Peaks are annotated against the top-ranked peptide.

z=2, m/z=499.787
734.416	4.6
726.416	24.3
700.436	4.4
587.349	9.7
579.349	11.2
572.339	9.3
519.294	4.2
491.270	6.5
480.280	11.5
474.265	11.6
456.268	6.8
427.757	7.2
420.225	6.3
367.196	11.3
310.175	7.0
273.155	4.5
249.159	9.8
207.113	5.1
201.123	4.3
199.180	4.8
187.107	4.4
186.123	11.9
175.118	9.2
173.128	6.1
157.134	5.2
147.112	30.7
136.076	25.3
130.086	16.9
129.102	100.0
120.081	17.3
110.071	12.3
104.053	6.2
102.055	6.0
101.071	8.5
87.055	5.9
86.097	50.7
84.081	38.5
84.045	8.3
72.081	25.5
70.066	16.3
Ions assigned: 147.11 y1 +K; 310.18 y2 +Y; 367.20 y3 +G; 480.28 y4 +L; 579.35 y5 +V; 726.42 y6 +F; 427.76 y7(2+) +K; 456.27 y8(2+) +G; 273.16 b3 +SGK; 420.23 b4 +F; 519.29 b5 +V; 129.10 y1-H2O; 130.09 y1-NH3; 491.27 p-NH3(2+); 186.12 int GK; 72.08 V immonium; 84.08 K-NH3 immonium; 86.10 L/I immonium; 120.08 F immonium; 136.08 Y immonium
Peptide matches: {"SGKFVLGYK": "99%"}
Calculated monoisotopic mass: 997.5597 Da
Explained intensity: 73%
From protein: Large ribosomal subunit protein eL30 (100119002, A0A7M7G547)
Protein's organism: Nasonia vitripennis
Neutral mass: 997.559 Da

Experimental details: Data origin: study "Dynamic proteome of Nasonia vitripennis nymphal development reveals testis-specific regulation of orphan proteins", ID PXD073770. Species: Nasonia vitripennis. Digestion protease: trypsin. Run on Q Exactive HF.